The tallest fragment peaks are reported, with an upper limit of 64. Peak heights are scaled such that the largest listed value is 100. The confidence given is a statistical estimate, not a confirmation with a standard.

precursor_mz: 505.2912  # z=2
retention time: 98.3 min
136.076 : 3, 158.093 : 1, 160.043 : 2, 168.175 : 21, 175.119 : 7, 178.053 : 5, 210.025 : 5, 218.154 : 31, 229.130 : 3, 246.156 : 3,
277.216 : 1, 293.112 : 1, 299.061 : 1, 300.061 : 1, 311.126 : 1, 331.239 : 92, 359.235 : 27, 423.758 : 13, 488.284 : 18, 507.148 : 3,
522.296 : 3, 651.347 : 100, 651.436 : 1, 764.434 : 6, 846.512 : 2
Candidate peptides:
#1 DPLVPEIAR (0.75)
Fragment matches:
- b6, 651.347
- y3, 359.235
- y4, 488.284
- y1, 175.119
- b7, 764.434
- y2-17, 229.130
- b5, 522.296
- y2, 246.156
- y1-17, 158.093

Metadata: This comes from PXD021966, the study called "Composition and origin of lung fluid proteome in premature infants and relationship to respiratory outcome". Sample origin: Homo sapiens. Protease for the digest: trypsin. Spectra were recorded on Q Exactive using HCD fragmentation.